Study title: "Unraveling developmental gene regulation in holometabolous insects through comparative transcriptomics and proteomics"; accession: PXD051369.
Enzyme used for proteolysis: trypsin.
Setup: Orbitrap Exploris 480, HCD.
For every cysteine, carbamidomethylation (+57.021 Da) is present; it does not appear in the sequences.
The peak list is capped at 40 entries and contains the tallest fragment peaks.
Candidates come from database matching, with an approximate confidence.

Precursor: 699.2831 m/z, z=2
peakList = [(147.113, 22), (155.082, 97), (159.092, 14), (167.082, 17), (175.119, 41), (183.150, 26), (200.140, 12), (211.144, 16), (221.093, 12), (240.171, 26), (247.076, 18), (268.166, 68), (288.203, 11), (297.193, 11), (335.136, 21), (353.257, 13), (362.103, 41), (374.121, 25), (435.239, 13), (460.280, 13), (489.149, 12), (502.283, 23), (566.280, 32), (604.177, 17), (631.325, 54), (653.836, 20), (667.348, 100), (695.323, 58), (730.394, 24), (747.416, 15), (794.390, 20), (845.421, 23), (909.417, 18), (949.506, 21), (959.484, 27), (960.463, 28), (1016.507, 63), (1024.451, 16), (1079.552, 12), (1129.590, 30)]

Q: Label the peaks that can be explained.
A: 695.323: y5, 631.325: y5-CH4SO, 175.119: y1, 362.103: int MDD, 566.280: y4, 374.121: b3, 730.394: y6-CH4SO, 502.283: y4-CH4SO, 845.421: y7-CH4SO, 794.390: y6, 909.417: y7, 604.177: b5, 1024.451: y8, 435.239: y3, 489.149: b4, 288.203: y2

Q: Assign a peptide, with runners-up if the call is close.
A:
#1 [Gln->pyro-Glu]-QMMDDVEMM[Oxidation]IR: probable, 90%
#2 [Gln->pyro-Glu]-QMMDDVEM[Oxidation]MIR: outside chance, 5%
The fragments leave the site open.
Probable second peptide in the scan: GPIIGPDTWLEAK, charge 2, m/z 698.88; its peaks: 147.113: y1, 155.082: b2, 268.166: b3, 460.280: y4, 959.484: y8, 1016.507: y9, 1129.590: y10